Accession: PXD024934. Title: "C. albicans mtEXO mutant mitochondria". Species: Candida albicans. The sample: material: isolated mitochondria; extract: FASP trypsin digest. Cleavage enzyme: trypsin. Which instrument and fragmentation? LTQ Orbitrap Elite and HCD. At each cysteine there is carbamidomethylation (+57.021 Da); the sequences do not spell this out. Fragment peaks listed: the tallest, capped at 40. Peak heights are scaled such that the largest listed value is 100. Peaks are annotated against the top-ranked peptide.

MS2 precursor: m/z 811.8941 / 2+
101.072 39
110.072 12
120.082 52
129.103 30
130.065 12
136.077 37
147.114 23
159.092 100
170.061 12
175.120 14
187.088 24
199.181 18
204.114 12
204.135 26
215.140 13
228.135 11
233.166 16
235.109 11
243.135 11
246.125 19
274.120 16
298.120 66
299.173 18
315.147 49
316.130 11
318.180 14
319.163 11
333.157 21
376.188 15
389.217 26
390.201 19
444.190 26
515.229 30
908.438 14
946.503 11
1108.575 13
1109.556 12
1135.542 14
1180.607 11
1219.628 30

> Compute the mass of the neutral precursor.
A neutral mass of 1621.774 Da follows from (m/z − 1.00728) × 2.

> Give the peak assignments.
  147.114 y1 +K
  204.135 y2 +G
  318.180 y3 +N
  389.217 y4 +A
  1108.575 y10
  316.130 b2 +[Acetyl]-SW
  444.190 b3 +Q
  515.229 b4 +A
  129.103 y1-18
  298.120 b2-18
  228.135 NL internal
  235.109 AY internal
  299.173 IAN internal
  315.147 WQ internal
  101.072 immonium Q
  136.077 immonium Y
  159.092 immonium W

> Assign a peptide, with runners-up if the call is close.
[Acetyl]-SWQAYTDNLIANGK
Assignment confidence: strong, 90%